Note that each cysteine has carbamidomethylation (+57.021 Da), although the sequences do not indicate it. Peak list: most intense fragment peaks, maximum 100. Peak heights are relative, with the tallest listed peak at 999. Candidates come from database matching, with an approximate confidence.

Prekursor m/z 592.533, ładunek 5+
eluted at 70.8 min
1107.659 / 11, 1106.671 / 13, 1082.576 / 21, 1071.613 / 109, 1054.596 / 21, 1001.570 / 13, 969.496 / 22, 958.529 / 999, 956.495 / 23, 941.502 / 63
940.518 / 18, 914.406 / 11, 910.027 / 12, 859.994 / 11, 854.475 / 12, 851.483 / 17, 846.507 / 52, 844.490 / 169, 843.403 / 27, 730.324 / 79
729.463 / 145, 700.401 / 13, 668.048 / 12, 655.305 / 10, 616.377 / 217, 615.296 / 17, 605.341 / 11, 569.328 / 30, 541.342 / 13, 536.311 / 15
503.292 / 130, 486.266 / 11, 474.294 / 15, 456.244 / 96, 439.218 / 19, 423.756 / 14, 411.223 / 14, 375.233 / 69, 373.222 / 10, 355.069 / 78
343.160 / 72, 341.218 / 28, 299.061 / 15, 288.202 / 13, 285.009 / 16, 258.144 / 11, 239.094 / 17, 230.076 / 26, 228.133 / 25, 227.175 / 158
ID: LIGRTWNDPSVQQDIKFLPFKVVEK selected as M+1, 90%
Cleavages seen: 8 of 24
Protein match: Endoplasmic reticulum chaperone BiP (HSPA5, P11021)
Protein positions: 98-122
Observed mass: 2957.629 Da (M+1 peak)
Ions assigned: 474.294 (y4) | 375.233 (y6(2+)) | 846.507 (y7) | 423.756 (y7(2+)) | 1106.671 (y9) | 859.994 (y14(2+)) | 1001.570 (y17(2+)) | 668.048 (y17(3+)) | 227.175 (b2) | 541.342 (b5) | 956.495 (b8) | 258.144 (y2-H2O) | 851.483 (y14-NH3(2+))

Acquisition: The sample was prepared from Homo sapiens. Proteomic study of a single rheumatoid arthritis patient with inadequate response to DMARDs, sampled before and after 4 months of IL6 receptor inhibition with tocilizumab. Five leukocyte populations (CD14, CD4, CD8, CD19, CD56) were isolated by positive enrichment and profiled, with three replicate runs per population and time point. Leukocyte subsets isolated from blood by positive magnetic enrichment of CD14, CD4, CD8, CD19 and CD56; quantitative proteome analysis by LC-MS/MS on a Q Exactive. Sample details: clinical group: rheumatoid arthritis; material: CD14+ monocytes; method: LC-MS/MS Q Exactive. The protein sample was treated with trypsin for digestion. Ion dissociation was performed by HCD.